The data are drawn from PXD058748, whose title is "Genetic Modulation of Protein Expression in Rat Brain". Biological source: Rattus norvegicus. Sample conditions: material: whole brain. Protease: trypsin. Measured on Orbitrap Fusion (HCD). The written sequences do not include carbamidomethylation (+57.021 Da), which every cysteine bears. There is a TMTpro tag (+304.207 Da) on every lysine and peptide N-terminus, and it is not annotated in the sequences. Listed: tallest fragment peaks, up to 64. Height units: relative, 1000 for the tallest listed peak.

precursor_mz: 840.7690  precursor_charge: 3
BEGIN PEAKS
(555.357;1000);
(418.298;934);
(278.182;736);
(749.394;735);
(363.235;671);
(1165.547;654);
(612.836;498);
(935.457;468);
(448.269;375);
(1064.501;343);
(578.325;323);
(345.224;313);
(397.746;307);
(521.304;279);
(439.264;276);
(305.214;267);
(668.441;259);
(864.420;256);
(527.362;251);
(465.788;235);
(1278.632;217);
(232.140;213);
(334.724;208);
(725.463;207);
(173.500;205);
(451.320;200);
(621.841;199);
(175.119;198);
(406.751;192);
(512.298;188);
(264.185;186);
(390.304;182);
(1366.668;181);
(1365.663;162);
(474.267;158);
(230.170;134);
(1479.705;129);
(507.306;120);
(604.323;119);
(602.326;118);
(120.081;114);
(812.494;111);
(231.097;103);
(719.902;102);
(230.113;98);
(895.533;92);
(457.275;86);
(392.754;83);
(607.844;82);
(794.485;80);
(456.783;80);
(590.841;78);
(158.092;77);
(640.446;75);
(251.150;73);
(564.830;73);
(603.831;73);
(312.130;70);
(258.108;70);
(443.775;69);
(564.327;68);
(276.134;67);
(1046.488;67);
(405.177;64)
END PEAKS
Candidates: {"LHLGSTQNSLTEADFQELGR": "99%"}
Modifications: only the fixed ones
Error: -3.5 ppm
Share of listed intensity explained: 85%
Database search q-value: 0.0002
Protein match: Vacuolar protein sorting 4 homolog B (Vps4b, A0ABK0L781)
Protein positions: 329-348
Species: Rattus norvegicus
Order not fixed by the main ion series: none
Explained peaks:
120.081	immonium F
158.092	y1-NH3
175.119	y1
230.113	internal TQ
231.097	internal TE
232.140	y2
251.150	internal HL
258.108	internal QE
276.134	internal FQ
278.182	b2^2
305.214	intact tag
334.724	b3^2
345.224	y3
363.235	b4^2
390.304	a1
397.746	b5-H2O^2
405.177	internal FQE
406.751	b5^2
418.298	b1
448.269	b6-H2O^2
457.275	b6^2
474.267	y4
512.298	b7-H2O^2
521.304	b7^2
527.362	a2
555.357	b2
578.325	b8^2
602.326	y5
612.836	b9-H2O^2
621.841	b9^2
640.446	a3
668.441	b3
719.902	b11-H2O^2
725.463	b4
749.394	y6
794.485	b5-H2O
812.494	b5
864.420	y7
895.533	b6-H2O
935.457	y8
1046.488	y9-H2O
1064.501	y9
1165.547	y10
1278.632	y11
1365.663	y12
1366.668	y12 M+1
1479.705	y13